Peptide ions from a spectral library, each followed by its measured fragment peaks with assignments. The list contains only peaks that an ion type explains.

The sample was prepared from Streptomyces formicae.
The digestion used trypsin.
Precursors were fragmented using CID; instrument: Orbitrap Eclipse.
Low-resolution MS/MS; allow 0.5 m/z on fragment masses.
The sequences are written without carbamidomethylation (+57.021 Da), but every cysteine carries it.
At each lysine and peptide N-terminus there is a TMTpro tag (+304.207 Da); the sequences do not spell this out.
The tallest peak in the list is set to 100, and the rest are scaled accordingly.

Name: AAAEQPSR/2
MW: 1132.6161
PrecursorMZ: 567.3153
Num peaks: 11
342.17 31 y3-NH3
359.18 18 y3
376.19 31 b1
447.28 19 b2
469.26 16 y4-H2O
487.28 100 y4
518.29 16 b3
558.21 89 precursor-H2O²⁺
647.35 95 b4
775.42 83 b5
959.48 17 b7
Conf.: 0.99

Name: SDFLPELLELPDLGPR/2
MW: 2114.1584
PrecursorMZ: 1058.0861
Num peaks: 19
442.27 38 y4
443.28 12 y4+i
507.24 43 b2
508.26 10 b2+i
654.35 61 y6 or b3
739.46 14 a4
767.43 100 y7 or b4
846.55 7 b5-H2O
896.42 8 y8
993.47 12 b6
1009.48 10 y9
1106.58 11 b7
1107.60 9 b7+i
1122.64 14 y10
1219.67 11 b8
1348.77 87 y12
1461.73 26 y13 or b10
1608.85 13 y14
1673.84 11 b12
Conf.: 0.99

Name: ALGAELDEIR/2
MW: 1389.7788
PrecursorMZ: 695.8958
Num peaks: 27
271.18 5 y2-NH3
288.14 56 y2
348.26 6 a1
376.24 29 b1
399.18 9 y3-H2O
417.17 52 y3
489.37 25 b2
532.22 4 y4
546.37 8 b3
617.41 11 b4
645.36 28 y5
686.88 28 precursor-H2O²⁺
728.37 4 b5-H2O
746.45 36 b5
747.36 3 b5+i
774.46 8 y6
859.44 19 b6
902.44 36 y8
974.51 94 b7
975.47 11 b7+i
1015.54 34 y9
1016.57 4 y9+i
1075.60 6 a8
1103.61 100 b8
1104.54 10 b8+i
1216.67 25 b9
1217.62 6 b9+i
Conf.: 0.99

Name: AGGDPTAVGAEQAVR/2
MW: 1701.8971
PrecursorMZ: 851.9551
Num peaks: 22
348.22 2 a1
376.19 4 b1
473.28 4 y4
490.31 1 b3
605.41 72 b4
606.35 5 b4+i
730.43 7 y7
731.33 1 y7+i
803.42 2 b6
829.44 3 y8
842.88 5 precursor-H2O²⁺
874.38 3 b7
900.51 3 y9
973.48 9 b8
1098.59 100 y11
1099.60 22 y11+i
1101.64 2 b10
1213.69 2 y12
1230.60 4 b11
1327.65 13 y14
1328.68 1 y14+i
1528.70 5 b14
Conf.: 0.99

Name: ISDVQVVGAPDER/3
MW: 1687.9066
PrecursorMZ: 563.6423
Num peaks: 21
372.14 4 y7²⁺
421.69 3 y8²⁺
424.25 11 b5²⁺
473.72 61 b6²⁺
485.72 4 y9²⁺
516.25 18 y4
523.40 100 b7²⁺
526.74 25 y10-NH3²⁺ or y10-H2O²⁺
535.32 4 y10²⁺
551.81 26 b8²⁺
587.38 34 y5 or b9²⁺
620.40 6 b3
644.30 60 y6
645.29 9 y6+i
719.44 3 b4
743.33 16 y7
744.25 6 y7+i
847.46 10 b5
848.43 3 b5+i
946.48 4 b6
970.53 2 y9
Conf.: 0.99